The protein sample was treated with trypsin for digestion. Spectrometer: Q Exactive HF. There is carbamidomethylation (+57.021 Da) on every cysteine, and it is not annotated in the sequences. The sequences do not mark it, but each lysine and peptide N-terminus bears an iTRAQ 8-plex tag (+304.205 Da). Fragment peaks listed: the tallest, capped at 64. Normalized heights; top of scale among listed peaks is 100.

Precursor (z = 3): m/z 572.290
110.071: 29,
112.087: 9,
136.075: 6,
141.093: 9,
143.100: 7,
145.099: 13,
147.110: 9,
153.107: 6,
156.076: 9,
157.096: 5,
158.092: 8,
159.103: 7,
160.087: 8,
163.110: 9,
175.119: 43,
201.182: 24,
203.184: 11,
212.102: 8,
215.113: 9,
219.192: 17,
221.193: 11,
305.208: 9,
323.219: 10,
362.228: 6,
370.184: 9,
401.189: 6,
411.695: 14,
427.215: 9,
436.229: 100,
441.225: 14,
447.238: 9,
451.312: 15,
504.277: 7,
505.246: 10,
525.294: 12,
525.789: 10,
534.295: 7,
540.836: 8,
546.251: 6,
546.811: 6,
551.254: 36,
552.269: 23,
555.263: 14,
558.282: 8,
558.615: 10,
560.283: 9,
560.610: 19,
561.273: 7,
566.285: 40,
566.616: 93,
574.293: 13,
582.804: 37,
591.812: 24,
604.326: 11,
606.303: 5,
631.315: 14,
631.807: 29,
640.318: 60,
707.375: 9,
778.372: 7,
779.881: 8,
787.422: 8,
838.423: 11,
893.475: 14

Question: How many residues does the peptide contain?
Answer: Residues: 12.

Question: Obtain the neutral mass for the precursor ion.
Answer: It comes to 1713.848 Da, via (m/z − 1.00728) × 3.

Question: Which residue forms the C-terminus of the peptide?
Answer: Residue: arginine (R).

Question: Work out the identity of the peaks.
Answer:
112.087,imm R-NH3
136.075,imm Y
158.092,y_1-NH3
175.119,y_1
215.113,y_2-NH3
411.695,y_7^2
436.229,y_4
447.238,b_5^2
525.294,b_6^2
546.251,y_10^2
551.254,y_5
566.285,precursor-H2O^3
566.616,precursor-NH3^3
574.293,b_7-NH3^2
582.804,b_7^2
631.315,b_8-H2O^2
631.807,b_8-NH3^2
640.318,b_8^2
893.475,b_5

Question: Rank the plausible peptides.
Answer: YRPGDRDDGFGR, 99%

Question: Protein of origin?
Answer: Putative fibrillin-2-like (C7M84_002386, A0A3R7PW33), residues 1012 to 1023.

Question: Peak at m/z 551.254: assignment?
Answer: m/z 551.254 is assigned as y_5, that is, the last 5 residues (DGFGR), charge 1+.

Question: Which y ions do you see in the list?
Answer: y1, y4, y5, y7 and y10.